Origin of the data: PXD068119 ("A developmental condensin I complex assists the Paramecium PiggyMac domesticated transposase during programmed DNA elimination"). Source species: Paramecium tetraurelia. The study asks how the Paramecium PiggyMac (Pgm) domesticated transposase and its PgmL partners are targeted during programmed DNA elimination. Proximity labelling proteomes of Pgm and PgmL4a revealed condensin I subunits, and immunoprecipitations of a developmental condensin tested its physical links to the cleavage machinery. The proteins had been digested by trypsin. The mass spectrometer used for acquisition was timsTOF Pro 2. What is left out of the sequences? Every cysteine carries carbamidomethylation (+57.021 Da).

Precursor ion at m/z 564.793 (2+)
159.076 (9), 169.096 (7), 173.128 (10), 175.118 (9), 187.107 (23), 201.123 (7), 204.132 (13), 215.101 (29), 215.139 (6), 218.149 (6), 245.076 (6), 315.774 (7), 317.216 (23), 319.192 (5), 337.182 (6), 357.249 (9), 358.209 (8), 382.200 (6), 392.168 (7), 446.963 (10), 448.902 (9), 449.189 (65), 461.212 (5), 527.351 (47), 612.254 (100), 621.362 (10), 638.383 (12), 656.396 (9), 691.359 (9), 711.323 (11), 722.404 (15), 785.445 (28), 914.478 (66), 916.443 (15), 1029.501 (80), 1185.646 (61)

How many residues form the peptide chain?
Number of residues: 10.

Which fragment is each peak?
y2 +GK = 204.132, y3 +I = 317.216, y5 +PI = 527.351, y6 +E = 656.396, y7 +E = 785.445, y8 +E = 914.478, y9 +D = 1029.501, b2 +VD = 215.101, y6-H2O = 638.383, a2 = 187.107, int(DE) = 245.076

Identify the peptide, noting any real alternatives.
1) VDEEEPIIGK: 0.99

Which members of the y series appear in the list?
y2, y3, y5, y6, y7, y8 and y9.

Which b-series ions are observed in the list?
b2.

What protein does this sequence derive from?
DNA-directed RNA polymerase subunit beta (GSPATT00010750001, A0CUT2), residues 892 to 901; it is shared, with other genes numbering 1.